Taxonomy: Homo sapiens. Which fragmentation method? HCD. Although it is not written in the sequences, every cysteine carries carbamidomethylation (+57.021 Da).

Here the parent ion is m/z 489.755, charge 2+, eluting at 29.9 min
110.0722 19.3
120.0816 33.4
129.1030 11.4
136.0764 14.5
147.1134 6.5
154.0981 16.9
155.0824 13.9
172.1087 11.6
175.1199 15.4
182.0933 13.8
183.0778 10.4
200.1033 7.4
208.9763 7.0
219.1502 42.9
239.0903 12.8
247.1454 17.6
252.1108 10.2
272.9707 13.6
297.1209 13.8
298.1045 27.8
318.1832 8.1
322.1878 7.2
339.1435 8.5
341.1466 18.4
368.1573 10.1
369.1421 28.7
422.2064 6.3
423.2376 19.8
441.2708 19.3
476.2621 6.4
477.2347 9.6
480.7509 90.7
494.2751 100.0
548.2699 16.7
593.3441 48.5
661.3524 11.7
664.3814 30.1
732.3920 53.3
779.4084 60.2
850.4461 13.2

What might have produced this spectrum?
QADAVATFR
How sure: 99%
Other contenders: -

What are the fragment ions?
[(494.2751, "y4"), (480.7509, "parent-H2O^2+"), (779.4084, "y7"), (593.3441, "y5"), (120.0816, "imm(F)"), (664.3814, "y6"), (369.1421, "b4-NH3"), (298.1045, "b3-NH3"), (423.2376, "y3"), (175.1199, "y1"), (182.0933, "b2-H2O"), (297.1209, "b3-H2O"), (850.4461, "y8"), (172.1087, "a2"), (183.0778, "b2-NH3"), (368.1573, "b4-H2O"), (200.1033, "b2"), (322.1878, "y2"), (476.2621, "y4-H2O")]

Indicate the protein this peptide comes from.
tRNA-splicing endonuclease subunit Sen54 (TSEN54, Q7Z6J9), residues 454 to 462.

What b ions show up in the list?
b2.

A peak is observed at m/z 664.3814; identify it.
m/z 664.3814 is y6: the last 6 residues (AVATFR), charge 1+.

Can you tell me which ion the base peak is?
m/z 494.2751, ion y4, the last 4 residues (ATFR), charge 1+.